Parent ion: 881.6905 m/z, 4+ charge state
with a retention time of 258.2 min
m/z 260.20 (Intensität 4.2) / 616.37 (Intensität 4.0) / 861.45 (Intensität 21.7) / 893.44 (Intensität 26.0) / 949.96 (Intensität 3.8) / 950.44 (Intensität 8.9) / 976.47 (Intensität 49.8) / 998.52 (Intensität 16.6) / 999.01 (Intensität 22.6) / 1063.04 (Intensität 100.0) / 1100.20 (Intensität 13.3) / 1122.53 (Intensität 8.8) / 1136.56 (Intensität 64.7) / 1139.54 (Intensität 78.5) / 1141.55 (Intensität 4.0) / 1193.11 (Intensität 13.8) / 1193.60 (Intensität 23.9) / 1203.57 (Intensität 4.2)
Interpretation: LIDGYLHFEDLRPSEPIEFLYDNMNLELK - 90%
PTMs: none | Calculated mass: 3522.7381 Da | Mass error: -1.5 ppm | Protein match: DUF748 domain-containing protein (PP_4704, Q88DW4) | Precursor neutral mass: 3522.733 Da | Residues whose order the peaks leave open: L1-D10, L11-E15, P16-I17, N23-M24, N25-E27, L28-K29
Peak labels: 260.20 (y2 +LK) | 616.37 (y5 +NLE) | 861.45 (y7 +NM) | 976.47 (y8 +D) | 1139.54 (y9 +Y) | 1203.57 (b10) | 893.44 (b15++) | 998.52 (b17++ +PI) | 1063.04 (b18++ +E) | 1136.56 (b19++ +F) | 1193.11 (b20++ +L) | 999.01 (b17++ isotope)

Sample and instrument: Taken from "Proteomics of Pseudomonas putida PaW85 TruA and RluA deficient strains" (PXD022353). The material is from Pseudomonas putida KT2440. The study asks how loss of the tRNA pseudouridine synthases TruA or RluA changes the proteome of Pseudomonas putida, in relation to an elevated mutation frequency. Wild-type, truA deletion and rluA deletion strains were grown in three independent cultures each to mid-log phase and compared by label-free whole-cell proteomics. The protein sample was treated with trypsin for digestion. Mass spectrometer: LTQ Orbitrap XL.